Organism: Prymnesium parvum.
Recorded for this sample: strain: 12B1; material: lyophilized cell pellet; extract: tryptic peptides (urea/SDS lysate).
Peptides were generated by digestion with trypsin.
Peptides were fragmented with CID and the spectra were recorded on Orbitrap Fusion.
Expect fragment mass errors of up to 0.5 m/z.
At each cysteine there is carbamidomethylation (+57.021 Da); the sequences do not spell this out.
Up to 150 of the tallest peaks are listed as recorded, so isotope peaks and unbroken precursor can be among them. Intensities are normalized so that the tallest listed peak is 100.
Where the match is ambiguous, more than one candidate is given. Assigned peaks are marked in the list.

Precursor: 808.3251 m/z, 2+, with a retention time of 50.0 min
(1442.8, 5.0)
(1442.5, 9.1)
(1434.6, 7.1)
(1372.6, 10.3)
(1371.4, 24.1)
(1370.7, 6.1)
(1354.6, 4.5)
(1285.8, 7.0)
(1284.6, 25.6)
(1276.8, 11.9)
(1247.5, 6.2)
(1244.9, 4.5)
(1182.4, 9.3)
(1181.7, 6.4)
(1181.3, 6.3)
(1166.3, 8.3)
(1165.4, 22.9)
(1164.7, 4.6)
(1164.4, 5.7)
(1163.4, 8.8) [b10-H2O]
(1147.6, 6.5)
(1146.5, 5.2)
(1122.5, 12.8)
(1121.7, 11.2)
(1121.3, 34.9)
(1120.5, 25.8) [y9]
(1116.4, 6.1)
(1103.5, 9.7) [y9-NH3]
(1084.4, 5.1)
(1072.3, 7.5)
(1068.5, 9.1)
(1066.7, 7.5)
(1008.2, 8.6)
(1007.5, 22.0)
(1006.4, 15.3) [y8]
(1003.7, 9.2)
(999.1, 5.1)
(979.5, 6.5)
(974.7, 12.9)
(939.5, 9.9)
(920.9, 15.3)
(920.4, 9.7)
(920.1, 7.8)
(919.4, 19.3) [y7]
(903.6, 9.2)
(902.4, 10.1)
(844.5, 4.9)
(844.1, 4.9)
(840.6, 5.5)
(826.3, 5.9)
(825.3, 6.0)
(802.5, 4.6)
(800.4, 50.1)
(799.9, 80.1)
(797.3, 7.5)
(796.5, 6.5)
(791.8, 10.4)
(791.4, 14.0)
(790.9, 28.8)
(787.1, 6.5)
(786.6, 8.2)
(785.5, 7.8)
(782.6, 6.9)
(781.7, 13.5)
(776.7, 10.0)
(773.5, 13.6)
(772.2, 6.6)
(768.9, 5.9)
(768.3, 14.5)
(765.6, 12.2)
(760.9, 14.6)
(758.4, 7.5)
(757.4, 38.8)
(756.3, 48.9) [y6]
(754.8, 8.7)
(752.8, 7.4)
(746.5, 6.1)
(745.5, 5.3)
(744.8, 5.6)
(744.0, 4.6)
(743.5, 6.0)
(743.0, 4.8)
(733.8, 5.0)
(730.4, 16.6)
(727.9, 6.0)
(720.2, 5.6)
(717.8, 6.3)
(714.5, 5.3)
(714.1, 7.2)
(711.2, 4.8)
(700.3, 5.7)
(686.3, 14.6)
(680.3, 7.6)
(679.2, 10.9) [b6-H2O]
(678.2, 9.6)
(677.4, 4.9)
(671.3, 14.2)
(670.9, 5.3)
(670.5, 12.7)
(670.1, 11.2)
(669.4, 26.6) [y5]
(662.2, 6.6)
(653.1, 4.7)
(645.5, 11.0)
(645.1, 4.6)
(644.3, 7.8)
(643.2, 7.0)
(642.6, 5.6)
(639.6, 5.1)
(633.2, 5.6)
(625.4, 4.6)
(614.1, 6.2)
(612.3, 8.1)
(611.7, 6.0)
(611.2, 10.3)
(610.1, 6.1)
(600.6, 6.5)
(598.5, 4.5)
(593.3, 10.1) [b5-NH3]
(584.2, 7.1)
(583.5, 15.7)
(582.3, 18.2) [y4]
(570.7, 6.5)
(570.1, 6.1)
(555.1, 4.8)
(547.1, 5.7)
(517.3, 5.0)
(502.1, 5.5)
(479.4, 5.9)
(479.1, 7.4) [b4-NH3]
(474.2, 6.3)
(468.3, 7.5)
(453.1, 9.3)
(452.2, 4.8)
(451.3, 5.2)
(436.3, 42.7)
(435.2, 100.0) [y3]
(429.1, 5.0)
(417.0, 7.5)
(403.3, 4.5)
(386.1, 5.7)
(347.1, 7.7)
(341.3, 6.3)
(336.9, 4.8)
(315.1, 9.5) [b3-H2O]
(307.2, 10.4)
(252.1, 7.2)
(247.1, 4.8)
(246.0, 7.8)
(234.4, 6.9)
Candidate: MNSYNSYSSM(+15.99)PYR (prob. 0.99)
Molecular formula: C68H98N18O24S2; Error: -5.3 ppm; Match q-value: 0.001; Precursor neutral mass: 1614.636 Da; Order not fixed by the main ion series: M1-Y4, P11-R13